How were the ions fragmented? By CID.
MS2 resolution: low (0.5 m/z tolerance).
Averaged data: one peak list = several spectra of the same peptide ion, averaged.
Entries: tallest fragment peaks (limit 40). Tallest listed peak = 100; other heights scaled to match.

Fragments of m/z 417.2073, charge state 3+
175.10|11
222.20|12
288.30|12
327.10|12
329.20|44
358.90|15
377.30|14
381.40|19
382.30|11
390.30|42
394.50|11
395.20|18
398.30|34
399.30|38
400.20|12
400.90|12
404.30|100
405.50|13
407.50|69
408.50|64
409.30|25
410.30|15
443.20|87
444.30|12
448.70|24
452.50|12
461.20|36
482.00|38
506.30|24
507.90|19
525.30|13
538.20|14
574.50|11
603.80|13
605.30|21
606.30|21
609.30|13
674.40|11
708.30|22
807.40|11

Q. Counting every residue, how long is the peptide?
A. 11 amino acid residues.

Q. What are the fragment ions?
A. 175.10 is y1+ +R; 329.20 is y3+ +PG; 443.20 is y4+ +N; 506.30 is y9++; 708.30 is b6+; 807.40 is b7+ +V; 404.30 is b7++; 461.20 is b8++ +N; 538.20 is b10++ +PG; 395.20 is b7-H2O++; 444.30 is y4+ 13C

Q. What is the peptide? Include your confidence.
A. THPADWVNPGR - 99%

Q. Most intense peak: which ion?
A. You are looking at b7++ at m/z 404.30, which corresponds to the first 7 residues (THPADWV), charge 2+.

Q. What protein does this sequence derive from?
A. Signal recognition particle sec65 subunit (sec65, O94407), residues 68 to 78.

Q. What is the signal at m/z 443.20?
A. The peak at m/z 443.20 belongs to y4+, i.e. the last 4 residues (NPGR), charge 1+.

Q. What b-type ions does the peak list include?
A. b6, b7, b8 and b10.